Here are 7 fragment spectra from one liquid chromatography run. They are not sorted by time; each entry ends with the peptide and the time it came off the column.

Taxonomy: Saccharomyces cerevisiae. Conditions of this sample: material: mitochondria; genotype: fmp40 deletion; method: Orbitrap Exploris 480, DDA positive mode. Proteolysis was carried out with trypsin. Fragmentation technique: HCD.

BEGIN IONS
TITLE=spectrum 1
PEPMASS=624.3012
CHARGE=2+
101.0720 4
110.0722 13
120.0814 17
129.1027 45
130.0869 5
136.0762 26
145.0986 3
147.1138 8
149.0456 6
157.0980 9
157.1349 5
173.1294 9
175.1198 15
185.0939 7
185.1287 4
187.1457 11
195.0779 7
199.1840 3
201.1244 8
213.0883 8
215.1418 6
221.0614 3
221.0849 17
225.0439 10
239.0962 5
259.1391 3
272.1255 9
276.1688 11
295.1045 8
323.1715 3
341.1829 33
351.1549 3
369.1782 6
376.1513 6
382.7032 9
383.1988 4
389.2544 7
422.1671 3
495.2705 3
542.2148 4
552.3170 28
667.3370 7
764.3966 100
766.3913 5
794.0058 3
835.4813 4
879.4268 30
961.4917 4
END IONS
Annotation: 175.1198 [y1 +R], 276.1688 [y2 +T], 389.2544 [y3 +I], 552.3170 [y4 +Y], 667.3370 [y5 +D], 764.3966 [y6 +P], 382.7032 [y6^2+], 879.4268 [y7 +D], 213.0883 [b2 +(pyro)-QT], 369.1782 [b4 +GV], 259.1391 [y2-NH3], 195.0779 [b2-H2O], 185.0939 [a2], 341.1829 [a4], 129.1027 [internal GV-CO], 157.0980 [internal GV], 187.1457 [internal IT-CO], 215.1418 [internal IT], 272.1255 [internal GVD], 376.1513 [internal PDY], 101.0720 [immonium Q], 136.0762 [immonium Y]
Matches:
  (pyro)-QTGVDPDYITR - 0.99
Recorded at 41.5 min

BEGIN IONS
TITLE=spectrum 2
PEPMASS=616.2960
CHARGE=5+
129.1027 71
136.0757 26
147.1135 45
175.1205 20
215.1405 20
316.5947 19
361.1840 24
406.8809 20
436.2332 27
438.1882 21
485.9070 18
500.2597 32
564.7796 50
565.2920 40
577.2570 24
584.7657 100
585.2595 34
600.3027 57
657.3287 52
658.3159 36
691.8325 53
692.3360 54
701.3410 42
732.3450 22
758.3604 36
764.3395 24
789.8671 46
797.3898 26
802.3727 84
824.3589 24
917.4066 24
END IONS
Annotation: 175.1205 [y1 +R], 361.1840 [y3 +AD], 577.2570 [y5 +TD], 802.3727 [y7 +PQ], 917.4066 [y8 +D], 732.3450 [y13^2+], 789.8671 [y14^2+ +D], 758.3604 [b6], 436.2332 [b7^2+ +I], 500.2597 [b8^2+ +Q], 564.7796 [b9^2+ +E], 600.3027 [b10^2+ +A], 657.3287 [b11^2+ +N], 691.8325 [b12-H2O^2+], 692.3360 [b12-NH3^2+]
Matches:
  HRTPHEIQEANSVDM(ox)SALKDPQTDADR - 0.99
Recorded at 17.3 min

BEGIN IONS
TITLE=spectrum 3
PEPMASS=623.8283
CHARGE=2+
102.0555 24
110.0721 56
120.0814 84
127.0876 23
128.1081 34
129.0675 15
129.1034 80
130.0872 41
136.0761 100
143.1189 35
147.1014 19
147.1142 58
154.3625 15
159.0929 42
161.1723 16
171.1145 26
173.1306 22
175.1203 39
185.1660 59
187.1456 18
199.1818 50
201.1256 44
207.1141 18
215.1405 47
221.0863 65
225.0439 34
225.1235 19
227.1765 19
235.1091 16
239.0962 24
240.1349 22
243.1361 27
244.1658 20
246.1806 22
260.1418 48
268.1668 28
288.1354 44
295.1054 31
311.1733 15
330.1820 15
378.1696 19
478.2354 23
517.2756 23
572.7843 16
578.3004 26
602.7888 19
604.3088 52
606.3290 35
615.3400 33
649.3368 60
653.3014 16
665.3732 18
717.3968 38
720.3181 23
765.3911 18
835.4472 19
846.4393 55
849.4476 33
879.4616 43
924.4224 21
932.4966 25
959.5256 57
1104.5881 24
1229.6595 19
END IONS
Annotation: 175.1203 [y1 +R], 517.2756 [y5], 604.3088 [y6 +S], 717.3968 [y7 +I], 846.4393 [y8 +E], 959.5256 [y9 +I], 288.1354 [b2 +TW], 260.1418 [a2], 102.0555 [immonium E], 159.0929 [immonium W]
Matches:
  TWIEISGTSPR - 0.99
Recorded at 45.2 min

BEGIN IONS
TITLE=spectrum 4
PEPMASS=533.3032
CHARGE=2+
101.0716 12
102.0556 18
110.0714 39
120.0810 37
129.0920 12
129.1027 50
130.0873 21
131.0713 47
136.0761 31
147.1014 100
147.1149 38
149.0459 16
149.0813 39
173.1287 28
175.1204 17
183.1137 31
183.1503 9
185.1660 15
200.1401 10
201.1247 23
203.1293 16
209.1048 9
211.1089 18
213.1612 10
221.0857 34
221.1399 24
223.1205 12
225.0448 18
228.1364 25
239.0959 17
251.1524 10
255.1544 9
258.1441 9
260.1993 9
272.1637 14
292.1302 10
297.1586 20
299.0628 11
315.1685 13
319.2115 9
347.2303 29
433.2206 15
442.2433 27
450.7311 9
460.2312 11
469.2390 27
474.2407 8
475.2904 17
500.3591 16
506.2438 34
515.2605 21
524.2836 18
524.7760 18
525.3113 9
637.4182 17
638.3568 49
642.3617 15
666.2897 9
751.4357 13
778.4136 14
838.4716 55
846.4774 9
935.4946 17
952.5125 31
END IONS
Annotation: 147.1149 [y1 +K], 260.1993 [y2 +L], 347.2303 [y3 +S], 475.2904 [y4 +Q], 638.3568 [y5 +Y], 751.4357 [y6 +L], 838.4716 [y7 +S], 952.5125 [y8 +N], 228.1364 [b2 +IN], 315.1685 [b3 +S], 129.1027 [y1-H2O], 130.0873 [y1-NH3], 935.4946 [y8-NH3], 211.1089 [b2-NH3], 297.1586 [b3-H2O], 200.1401 [a2], 101.0716 [immonium Q], 136.0761 [immonium Y]
Matches:
  INSLYQSLK - 0.99
Recorded at 35.6 min

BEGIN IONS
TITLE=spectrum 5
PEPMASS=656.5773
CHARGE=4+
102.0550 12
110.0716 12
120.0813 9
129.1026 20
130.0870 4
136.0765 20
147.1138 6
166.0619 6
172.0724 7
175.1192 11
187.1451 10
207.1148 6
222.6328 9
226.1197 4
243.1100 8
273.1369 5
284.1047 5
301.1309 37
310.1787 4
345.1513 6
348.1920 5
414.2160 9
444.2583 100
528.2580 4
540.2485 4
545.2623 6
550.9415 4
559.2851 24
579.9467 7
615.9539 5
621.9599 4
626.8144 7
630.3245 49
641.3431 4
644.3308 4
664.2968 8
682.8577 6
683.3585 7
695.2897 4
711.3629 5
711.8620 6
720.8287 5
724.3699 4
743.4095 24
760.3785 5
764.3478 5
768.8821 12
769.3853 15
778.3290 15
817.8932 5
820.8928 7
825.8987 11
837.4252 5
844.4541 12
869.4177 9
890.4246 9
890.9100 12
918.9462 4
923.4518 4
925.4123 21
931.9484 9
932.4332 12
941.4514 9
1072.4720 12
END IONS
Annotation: 175.1192 [y1 +R], 444.2583 [y4 +PTA], 222.6328 [y4^2+], 559.2851 [y5 +D], 630.3245 [y6 +A], 743.4095 [y7 +I], 844.4541 [y8 +T], 923.4518 [y17^2+], 301.1309 [b2 +YH], 414.2160 [b3 +L], 528.2580 [b4 +N], 641.3431 [b5 +I], 682.8577 [b11^2+], 711.3629 [b12^2+ +G], 768.8821 [b13^2+ +D], 825.8987 [b14^2+ +N], 550.9415 [b14^3+], 890.4246 [b15^2+ +E], 931.9484 [b16-H2O^2+], 932.4332 [b16-NH3^2+], 273.1369 [a2], 102.0550 [immonium E], 110.0716 [immonium H], 136.0765 [immonium Y], 683.3585 [b11^2+ 13C], 711.8620 [b12^2+ 13C], 769.3853 [b13^2+ 13C]
Matches:
  YHLNIHKDTELGDNETIADPTAR - 0.99
Recorded at 29.3 min

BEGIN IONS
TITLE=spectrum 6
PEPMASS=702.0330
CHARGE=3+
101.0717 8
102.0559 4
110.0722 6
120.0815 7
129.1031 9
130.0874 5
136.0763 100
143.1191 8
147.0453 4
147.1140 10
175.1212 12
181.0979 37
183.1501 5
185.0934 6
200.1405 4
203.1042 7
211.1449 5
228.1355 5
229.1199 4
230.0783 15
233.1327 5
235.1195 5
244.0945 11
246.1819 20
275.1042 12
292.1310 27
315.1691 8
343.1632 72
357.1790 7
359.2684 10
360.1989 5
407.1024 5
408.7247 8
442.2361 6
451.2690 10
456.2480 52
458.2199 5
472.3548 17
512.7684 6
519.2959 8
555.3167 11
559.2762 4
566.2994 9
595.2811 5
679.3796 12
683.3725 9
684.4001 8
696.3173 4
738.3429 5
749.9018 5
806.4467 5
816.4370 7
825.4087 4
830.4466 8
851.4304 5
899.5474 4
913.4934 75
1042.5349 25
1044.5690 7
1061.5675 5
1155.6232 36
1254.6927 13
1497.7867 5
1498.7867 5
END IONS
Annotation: 175.1212 [y1 +R], 451.2690 [y3 +YL], 566.2994 [y4 +D], 679.3796 [y5 +I], 816.4370 [y6 +H], 408.7247 [y6^2+], 913.4934 [y7 +P], 1042.5349 [y8 +E], 1155.6232 [y9 +L], 1254.6927 [y10 +V], 1497.7867 [y12 +DQ], 292.1310 [b2 +YQ], 512.7684 [y8-H2O^2+], 683.3725 [y11-NH3^2+], 275.1042 [b2-NH3], 185.0934 [internal TT-H2O], 200.1405 [internal QV-CO], 203.1042 [internal TT], 228.1355 [internal QV], 229.1199 [internal LD], 235.1195 [internal PH], 244.0945 [internal DQ], 343.1632 [internal DQV], 357.1790 [internal LDQ], 456.2480 [internal LDQV], 101.0717 [immonium Q], 102.0559 [immonium E], 110.0722 [immonium H], 136.0763 [immonium Y], 1498.7867 [y12 13C]
Matches:
  YQTTLDQVLEPHIDYLR - 0.99
Recorded at 63.2 min

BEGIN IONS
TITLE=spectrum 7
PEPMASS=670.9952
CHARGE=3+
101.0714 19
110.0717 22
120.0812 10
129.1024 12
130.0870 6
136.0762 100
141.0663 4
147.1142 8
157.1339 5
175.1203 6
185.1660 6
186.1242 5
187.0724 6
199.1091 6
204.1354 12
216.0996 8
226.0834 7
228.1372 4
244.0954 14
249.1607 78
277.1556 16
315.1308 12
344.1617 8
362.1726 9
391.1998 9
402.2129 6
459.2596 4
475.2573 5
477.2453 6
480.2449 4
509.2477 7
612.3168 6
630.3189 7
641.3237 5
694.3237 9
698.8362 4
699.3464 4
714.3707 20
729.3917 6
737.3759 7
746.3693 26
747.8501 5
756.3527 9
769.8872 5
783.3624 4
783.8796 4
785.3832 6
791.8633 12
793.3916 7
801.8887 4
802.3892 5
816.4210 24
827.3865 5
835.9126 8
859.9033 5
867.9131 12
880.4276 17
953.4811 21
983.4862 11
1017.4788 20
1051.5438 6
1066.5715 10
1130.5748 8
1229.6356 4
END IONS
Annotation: 175.1203 [y1 +R], 694.3237 [y6], 793.3916 [y7 +V], 880.4276 [y8 +S], 1017.4788 [y9 +H], 509.2477 [y9^2+], 1130.5748 [y10 +L], 746.3693 [y13^2+ +PTY], 867.9131 [y15^2+ +NE], 277.1556 [b2 +YI], 391.1998 [b3 +N], 402.2129 [y4-CH4SO], 729.3917 [y7-CH4SO], 816.4210 [y8-CH4SO], 953.4811 [y9-CH4SO], 477.2453 [y9-CH4SO^2+], 1066.5715 [y10-CH4SO], 1229.6356 [y11-CH4SO], 714.3707 [y13-CH4SO^2+], 737.3759 [y13-H2O^2+], 801.8887 [y14-H2O^2+], 802.3892 [y14-NH3^2+], 835.9126 [y15-CH4SO^2+], 249.1607 [a2], 199.1091 [internal PT], 216.0996 [internal NE-CO], 226.0834 [internal NE-H2O], 228.1372 [internal IN], 244.0954 [internal NE], 344.1617 [internal PTY-H2O], 362.1726 [internal PTY], 475.2573 [internal PTYL], 612.3168 [internal PTYLH], 699.3464 [internal PTYLHS], 110.0717 [immonium H], 136.0762 [immonium Y]
Matches:
  YINEPTYLHSVVESGM(ox)R - 0.99
Recorded at 41.4 min